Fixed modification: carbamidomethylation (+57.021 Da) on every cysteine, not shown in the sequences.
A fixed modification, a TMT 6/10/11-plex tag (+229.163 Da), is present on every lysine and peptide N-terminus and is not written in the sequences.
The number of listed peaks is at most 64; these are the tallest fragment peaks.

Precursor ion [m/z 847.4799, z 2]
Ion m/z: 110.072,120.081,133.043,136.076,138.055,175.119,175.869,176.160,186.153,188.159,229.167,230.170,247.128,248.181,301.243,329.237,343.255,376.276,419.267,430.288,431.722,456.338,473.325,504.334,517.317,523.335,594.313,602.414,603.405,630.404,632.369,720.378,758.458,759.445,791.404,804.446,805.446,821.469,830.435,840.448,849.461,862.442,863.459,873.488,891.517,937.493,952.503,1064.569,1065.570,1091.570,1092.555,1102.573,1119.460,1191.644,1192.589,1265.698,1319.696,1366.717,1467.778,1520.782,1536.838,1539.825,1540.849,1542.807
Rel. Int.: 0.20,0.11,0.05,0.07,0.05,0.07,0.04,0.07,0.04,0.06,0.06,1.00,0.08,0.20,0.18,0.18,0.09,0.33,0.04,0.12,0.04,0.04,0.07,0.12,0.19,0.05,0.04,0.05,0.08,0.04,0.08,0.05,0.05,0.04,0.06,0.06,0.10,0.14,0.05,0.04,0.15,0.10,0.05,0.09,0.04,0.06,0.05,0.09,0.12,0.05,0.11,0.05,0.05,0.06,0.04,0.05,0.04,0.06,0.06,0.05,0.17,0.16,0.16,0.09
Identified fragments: 376.276 y1 +K | 504.334 y2 +Q | 603.405 y3 +V | 821.469 y4 +W[+31.9898] | 1064.569 y6 +QD | 329.237 b1 +V | 430.288 b2 +T | 517.317 b3 +S | 630.404 b4 +I | 758.458 b5 +Q | 873.488 b6 +D | 1091.570 b7 +W[+31.9898] | 804.446 y4-17 | 301.243 a1 | 230.170 intact tag
Candidate: VTSIQDW[+31.9898]VQK
Est. probability: 0.90
Close rivals: none found
Modifications: dioxidation on W7
Chemical formula: C70[13C]8H126N16[15N]2O23
Monoisotopic mass: 1692.9452 Da
Mass error: +0.0 ppm
Bond coverage: 9 of 9
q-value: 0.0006
From protein: Haptoglobin (HP, P00738)
Order not fixed by the main ion series: none

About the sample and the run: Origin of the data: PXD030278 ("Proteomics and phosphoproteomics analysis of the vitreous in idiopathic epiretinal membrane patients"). organism=Homo sapiens. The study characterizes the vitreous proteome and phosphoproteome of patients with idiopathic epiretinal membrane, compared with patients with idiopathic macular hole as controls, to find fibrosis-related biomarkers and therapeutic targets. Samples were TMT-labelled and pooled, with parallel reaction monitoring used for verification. Recorded for this sample: material: vitreous humor. Digestion of the proteins employed trypsin. Recorded with HCD fragmentation (instrument: Orbitrap Exploris 480).